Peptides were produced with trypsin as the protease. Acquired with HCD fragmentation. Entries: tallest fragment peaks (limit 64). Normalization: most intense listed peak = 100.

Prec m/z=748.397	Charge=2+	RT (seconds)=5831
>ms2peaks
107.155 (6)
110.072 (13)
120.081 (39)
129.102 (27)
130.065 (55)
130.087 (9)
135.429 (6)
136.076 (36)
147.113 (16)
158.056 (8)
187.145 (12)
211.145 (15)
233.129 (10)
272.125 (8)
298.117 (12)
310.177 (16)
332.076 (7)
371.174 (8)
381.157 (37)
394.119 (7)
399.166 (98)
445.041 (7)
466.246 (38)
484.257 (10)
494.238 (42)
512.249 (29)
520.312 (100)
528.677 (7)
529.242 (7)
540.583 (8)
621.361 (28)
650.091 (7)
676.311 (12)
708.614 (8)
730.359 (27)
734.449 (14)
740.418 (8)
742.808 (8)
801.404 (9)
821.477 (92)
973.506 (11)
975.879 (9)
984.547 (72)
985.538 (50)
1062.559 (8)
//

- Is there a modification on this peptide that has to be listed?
  Yes. Mods: cyclisation to pyroglutamate on the N-terminus.

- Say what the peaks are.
  - 147.113: y1
- 310.177: y2
- 520.312: y4
- 621.361: y5
- 734.449: y6
- 821.477: y7
- 984.547: y8
- 298.117: b2
- 399.166: b3
- 512.249: b4
- 129.102: y1-H2O
- 130.087: y1-NH3
- 484.257: y8-NH3++
- 381.157: b3-H2O
- 494.238: b4-H2O
- 371.174: a3
- 211.145: internal PL
- 136.076: imm(Y)

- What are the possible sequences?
  [Gln->pyro-Glu]-QWTLYSLTPLYK (firm)

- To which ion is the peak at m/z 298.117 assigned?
  Ion: b2. m/z: 298.117. Corresponds to the first 2 residues (QW), charge 1+.